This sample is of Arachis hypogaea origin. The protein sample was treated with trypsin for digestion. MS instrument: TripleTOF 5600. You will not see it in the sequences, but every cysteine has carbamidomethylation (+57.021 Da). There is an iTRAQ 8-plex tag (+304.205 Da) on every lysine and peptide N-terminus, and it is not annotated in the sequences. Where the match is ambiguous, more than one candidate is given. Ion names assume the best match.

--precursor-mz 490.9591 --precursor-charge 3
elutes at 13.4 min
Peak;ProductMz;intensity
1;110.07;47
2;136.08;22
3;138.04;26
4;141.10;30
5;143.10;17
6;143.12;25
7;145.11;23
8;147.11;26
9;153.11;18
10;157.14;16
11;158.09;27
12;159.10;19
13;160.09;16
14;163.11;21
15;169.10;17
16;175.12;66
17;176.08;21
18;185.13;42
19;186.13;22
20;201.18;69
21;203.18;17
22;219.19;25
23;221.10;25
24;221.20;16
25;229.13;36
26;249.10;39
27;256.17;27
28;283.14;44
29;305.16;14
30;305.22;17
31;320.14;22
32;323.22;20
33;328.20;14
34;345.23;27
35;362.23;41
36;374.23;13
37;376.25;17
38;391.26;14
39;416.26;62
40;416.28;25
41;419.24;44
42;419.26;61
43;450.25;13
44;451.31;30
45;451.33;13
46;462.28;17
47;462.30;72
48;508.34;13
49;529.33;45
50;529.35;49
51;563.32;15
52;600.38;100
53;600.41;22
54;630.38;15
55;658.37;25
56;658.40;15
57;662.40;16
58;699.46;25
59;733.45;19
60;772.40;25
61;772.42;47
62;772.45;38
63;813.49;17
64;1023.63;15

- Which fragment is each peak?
  - 600.38: y6
- 462.30: a3
- 175.12: y1
- 416.26: y4
- 419.26: b2
- 529.35: y5
- 772.42: b6
- 283.14: internal-PAN
- 229.13: y2-NH3
- 158.09: y1-NH3
- 345.23: y3
- 256.17: internal-AIA
- 699.46: y7
- 658.37: b5
- 813.49: y8
- 328.20: y3-NH3
- 391.26: a2

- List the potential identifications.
  GGAPANVAIAVAR [0.99]

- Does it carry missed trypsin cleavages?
  Missed sites: 0.

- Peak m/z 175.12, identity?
  m/z 175.12 is due to y1, that is, the last residue (R), charge 1+.

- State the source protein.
  fructokinase (Ahy_B08g094306, A0A444Y8R8), residues 45 to 57; it is shared, with other genes numbering 2.

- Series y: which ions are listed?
  y1, y3, y4, y5, y6, y7 and y8.